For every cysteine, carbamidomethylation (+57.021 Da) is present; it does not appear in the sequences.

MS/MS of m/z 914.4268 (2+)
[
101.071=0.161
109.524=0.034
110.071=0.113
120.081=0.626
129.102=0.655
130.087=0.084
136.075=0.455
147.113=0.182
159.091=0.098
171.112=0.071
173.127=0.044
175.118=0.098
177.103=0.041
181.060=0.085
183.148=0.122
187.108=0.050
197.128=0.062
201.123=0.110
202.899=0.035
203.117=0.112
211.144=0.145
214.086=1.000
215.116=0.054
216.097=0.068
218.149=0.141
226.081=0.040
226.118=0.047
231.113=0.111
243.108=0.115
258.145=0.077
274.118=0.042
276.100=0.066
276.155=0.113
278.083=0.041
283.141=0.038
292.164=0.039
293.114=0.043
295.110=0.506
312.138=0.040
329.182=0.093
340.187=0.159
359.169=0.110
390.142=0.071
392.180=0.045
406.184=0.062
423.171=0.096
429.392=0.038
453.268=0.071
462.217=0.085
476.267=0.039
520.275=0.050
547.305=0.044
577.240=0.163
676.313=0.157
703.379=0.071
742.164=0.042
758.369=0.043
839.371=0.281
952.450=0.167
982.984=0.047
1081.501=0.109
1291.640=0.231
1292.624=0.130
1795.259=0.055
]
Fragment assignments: 147.113: y1 +K, 218.149: y2 +A, 462.217: y4 +DE, 577.240: y5 +D, 676.313: y6 +V, 839.371: y7 +Y, 952.450: y8 +I, 1081.501: y9 +E, 1291.640: y11 +PL, 295.110: b2 +FM[Oxidation], 423.171: b3 +Q, 129.102: y1-H2O, 130.087: y1-NH3, 201.123: y2-NH3, 329.182: y3-H2O, 758.369: y13-H2O^2, 231.113: b2-CH4SO, 359.169: b3-CH4SO, 183.148: internal PL-CO, 211.144: internal PL, 243.108: internal QN, 276.100: internal M[Oxidation]Q, 340.187: internal PLE, 390.142: internal M[Oxidation]QN, 453.268: internal PLEI, 101.071: Imm-Q, 120.081: Imm-F, 136.075: Imm-Y
Rank 1: FM[Oxidation]QNPLEIYVDDEAK
Est. probability: 0.99
PTMs: oxidation on M2 | Intensity explained: 63% | From protein: RNA helicase (DASC09_051040, A0AAV5QSS6) | Precursor neutral mass: 1826.839 Da | Order not fixed by the main ion series: F1-M2, P5-L6, D12-E13

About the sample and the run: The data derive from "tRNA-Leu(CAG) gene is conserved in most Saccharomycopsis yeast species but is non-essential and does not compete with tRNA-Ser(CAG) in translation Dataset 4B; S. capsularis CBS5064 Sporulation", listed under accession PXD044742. Source species: Saccharomycopsis capsularis. Recorded for this sample: strain: CBS 5064; material: cells; treatment: sporulation conditions; medium: YM agar; time: 24 days at 25 °C. Protein cleavage by trypsin. Instrument used: Q Exactive. Where isotope peaks gave a fragment's charge, it was converted to its singly charged m/z.